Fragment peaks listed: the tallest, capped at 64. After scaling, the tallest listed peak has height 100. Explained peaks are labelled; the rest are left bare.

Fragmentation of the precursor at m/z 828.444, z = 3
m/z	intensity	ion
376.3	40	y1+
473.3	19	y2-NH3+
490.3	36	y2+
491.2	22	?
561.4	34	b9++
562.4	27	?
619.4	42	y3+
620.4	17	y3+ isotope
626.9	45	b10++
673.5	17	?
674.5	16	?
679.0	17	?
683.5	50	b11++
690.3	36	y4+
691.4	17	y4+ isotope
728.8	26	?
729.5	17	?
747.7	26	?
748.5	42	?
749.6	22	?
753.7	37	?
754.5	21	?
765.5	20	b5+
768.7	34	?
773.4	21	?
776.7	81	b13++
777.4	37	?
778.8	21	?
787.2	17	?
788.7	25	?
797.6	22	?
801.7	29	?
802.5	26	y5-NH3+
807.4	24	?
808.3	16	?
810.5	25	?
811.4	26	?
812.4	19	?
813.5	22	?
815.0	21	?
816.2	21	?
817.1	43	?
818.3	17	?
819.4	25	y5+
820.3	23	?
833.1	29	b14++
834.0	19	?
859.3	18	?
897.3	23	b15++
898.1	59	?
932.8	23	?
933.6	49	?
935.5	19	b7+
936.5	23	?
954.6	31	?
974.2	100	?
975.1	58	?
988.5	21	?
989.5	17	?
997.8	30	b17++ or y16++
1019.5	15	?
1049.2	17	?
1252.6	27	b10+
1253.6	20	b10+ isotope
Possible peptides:
  [+229.1629]-TGTYIGIDAMLEGLEAENK[+229.1629] (99%)
Calculated monoisotopic mass: 2482.3031 Da | Matched intensity: 35% | Backbone bonds with an ion: 11 of 18 | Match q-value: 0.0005 | Protein match: Receptor-type tyrosine-protein phosphatase C (PTPRC, P08575) | Location: 860-878 | Stretches of unproven order: T1-I5, G6-I7, D8-A9, E12-G13

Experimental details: The sample originates from Homo sapiens. The sample: strain: OCI-AML3; material: cells. The proteins had been digested by trypsin. Which fragmentation method? CID. MS2 resolution: low (0.5 m/z tolerance).